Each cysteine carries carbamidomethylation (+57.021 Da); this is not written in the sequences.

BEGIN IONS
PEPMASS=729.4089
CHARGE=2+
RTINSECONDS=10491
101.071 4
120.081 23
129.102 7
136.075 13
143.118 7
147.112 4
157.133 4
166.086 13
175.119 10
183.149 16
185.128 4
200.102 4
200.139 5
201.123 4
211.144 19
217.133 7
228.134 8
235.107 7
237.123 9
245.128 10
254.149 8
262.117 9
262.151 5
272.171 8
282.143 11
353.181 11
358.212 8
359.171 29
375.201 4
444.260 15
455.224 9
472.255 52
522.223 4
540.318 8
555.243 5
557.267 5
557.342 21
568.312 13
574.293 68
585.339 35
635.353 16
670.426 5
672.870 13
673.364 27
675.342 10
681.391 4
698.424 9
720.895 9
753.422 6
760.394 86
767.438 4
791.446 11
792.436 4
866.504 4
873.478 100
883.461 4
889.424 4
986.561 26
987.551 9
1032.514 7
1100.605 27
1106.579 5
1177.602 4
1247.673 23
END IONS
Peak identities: [(175.119, "y1 +R"), (262.151, "y2 +S"), (574.293, "y5 +PSQ"), (673.364, "y6 +V"), (760.394, "y7 +S"), (873.478, "y8 +I"), (986.561, "y9 +I"), (1100.605, "y10 +N"), (1247.673, "y11 +F"), (672.870, "y12++ +P"), (211.144, "b2 +LP"), (358.212, "b3 +F"), (472.255, "b4 +N"), (585.339, "b5 +I"), (698.424, "b6 +I"), (557.267, "y5-NH3"), (455.224, "b4-NH3"), (568.312, "b5-NH3"), (681.391, "b6-NH3"), (767.438, "b7-H2O"), (866.504, "b8-H2O"), (183.149, "a2"), (444.260, "a4"), (557.342, "a5"), (670.426, "a6"), (720.895, "precursor-NH3++"), (200.139, "NI-CO internal"), (201.123, "IS internal"), (217.133, "PF-CO internal"), (228.134, "NI internal"), (245.128, "PF internal"), (262.117, "FN internal"), (359.171, "PFN internal"), (375.201, "FNI internal"), (101.071, "Q immonium"), (120.081, "F immonium")]
Rank 1: LPFNIISVPSQSR (secure, 99%)
Mass error: -0.4 ppm
Bonds covered: 10 of 12
Observed mass: 1456.803 Da

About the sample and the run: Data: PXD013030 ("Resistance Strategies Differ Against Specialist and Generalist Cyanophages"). Recorded for this sample: organism: Synechococcus; treatment: cyanophage infection. Peptides were generated by digestion with trypsin. Mass spectrometer: Q Exactive. Fragmentation method: HCD.